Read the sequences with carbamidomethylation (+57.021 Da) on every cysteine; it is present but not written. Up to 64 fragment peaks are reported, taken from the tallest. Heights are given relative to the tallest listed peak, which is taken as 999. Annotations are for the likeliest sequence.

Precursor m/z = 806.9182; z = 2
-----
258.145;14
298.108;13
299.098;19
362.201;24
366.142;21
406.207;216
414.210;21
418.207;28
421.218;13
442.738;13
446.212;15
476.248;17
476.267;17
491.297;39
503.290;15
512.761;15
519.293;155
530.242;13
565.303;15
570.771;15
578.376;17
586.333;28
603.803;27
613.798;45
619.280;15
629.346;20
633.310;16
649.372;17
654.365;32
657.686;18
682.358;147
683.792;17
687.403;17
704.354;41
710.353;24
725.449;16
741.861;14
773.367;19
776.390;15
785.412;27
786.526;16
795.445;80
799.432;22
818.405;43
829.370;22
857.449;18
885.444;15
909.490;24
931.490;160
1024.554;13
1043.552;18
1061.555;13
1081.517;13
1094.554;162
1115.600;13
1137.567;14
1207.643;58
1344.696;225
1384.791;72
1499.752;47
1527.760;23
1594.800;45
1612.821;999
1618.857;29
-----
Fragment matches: 476.267 is y4; 704.354 is y6 +NN; 818.405 is y7 +N; 931.490 is y8 +L; 1094.554 is y9 +Y; 1207.643 is y10 +L; 1344.696 is y11 +H; 406.207 is b3 +[Delta:H(2)C(2)]-LEH; 519.293 is b4 +L; 682.358 is b5 +Y; 795.445 is b6 +L; 909.490 is b7 +N; 1137.567 is b9 +NN; 258.145 is y2-H2O; 603.803 is b10-H2O++; 491.297 is a4; 654.365 is a5
Candidates: {"[Delta:H(2)C(2)]-LEHLYLNNNSIEK": "80%"}

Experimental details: Sample from Homo sapiens. Digestion protease: trypsin. Mass spectrometer: timsTOF Pro. Fragment peaks have been charge-reduced to 1+ wherever their charge could be determined.